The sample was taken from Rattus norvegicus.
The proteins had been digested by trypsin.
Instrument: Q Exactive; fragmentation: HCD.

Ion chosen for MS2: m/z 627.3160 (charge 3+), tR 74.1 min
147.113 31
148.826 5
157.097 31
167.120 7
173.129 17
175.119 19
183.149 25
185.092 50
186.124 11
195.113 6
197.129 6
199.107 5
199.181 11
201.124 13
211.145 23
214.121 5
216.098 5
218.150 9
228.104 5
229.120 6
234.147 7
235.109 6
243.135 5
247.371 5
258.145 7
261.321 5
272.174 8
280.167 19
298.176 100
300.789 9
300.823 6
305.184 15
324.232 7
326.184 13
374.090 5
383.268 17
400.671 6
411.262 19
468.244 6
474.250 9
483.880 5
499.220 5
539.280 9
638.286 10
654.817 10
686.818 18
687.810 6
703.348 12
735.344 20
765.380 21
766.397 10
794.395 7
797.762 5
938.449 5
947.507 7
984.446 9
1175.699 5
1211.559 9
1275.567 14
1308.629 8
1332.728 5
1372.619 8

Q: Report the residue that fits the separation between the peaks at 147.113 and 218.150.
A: The residue mass of alanine (A) is 71.037, which matches the gap of 71.037.

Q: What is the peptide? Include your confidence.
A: SPLLPPPEHM[Oxidation]PEAYSAK
Confidence: 99%

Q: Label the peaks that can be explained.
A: 147.113 = y1, 218.150 = y2, 305.184 = y3, 468.244 = y4, 539.280 = y5, 765.380 = y7, 1275.567 = y11, 638.286 = y11++, 1372.619 = y12, 686.818 = y12++, 735.344 = y13++, 185.092 = b2, 298.176 = b3, 411.262 = b4, 201.124 = y2-NH3, 1308.629 = y12-CH4SO, 654.817 = y12-CH4SO++, 280.167 = b3-H2O, 157.097 = a2, 383.268 = a4, 183.149 = int. PL-CO, 195.113 = int. PP, 211.145 = int. PL, 235.109 = int. AY